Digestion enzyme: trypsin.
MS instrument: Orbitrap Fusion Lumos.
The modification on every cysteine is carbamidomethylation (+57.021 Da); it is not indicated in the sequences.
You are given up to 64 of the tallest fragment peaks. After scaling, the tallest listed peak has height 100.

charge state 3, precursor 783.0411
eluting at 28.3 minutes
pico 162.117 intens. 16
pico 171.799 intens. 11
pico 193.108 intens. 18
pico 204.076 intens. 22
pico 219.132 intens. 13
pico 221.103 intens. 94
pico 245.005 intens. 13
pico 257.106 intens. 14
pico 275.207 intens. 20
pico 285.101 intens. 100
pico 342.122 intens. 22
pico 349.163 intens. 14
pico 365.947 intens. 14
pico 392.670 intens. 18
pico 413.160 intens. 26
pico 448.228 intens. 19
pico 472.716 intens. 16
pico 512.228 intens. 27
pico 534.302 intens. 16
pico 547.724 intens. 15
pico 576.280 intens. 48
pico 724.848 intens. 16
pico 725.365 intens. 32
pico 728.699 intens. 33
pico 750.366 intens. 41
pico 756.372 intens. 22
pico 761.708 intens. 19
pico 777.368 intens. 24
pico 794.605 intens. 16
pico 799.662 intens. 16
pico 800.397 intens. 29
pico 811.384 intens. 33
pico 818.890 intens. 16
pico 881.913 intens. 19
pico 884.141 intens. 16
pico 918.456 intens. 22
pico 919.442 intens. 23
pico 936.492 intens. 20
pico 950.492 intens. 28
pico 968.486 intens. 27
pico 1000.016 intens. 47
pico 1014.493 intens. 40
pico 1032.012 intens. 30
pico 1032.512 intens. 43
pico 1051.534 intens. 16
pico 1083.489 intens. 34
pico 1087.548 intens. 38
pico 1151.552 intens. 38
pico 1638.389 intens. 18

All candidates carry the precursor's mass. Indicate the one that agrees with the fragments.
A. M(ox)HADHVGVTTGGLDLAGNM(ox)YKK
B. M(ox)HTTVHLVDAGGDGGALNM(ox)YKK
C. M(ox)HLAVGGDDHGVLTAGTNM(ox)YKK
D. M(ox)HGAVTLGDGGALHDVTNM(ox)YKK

D. A count of matched b and y ions gives 5 for A, 5 for B, 5 for C and 15 for D.

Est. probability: 0.99
What each peak is: b2-CH4SO = 221.103 | a2 = 257.106 | y2 = 275.207 | b2 = 285.101 | b3 = 342.122 | b4-CH4SO = 349.163 | b4 = 413.160 | b5-CH4SO = 448.228 | b5 = 512.228 | y9++ = 576.280 | y13++ = 725.365 | parent-CH4SO+++ = 761.708 | parent-NH3+++ = 777.368 | y6 = 800.397 | y15++ = 811.384 | b18++ = 881.913 | y17++ = 918.456 | y8-CH4SO = 950.492 | y20-CH4SO++ = 1000.016 | y8 = 1014.493 | y20++ = 1032.012 | y20++ M+1 = 1032.512 | b12 = 1083.489 | y9-CH4SO = 1087.548 | y9 = 1151.552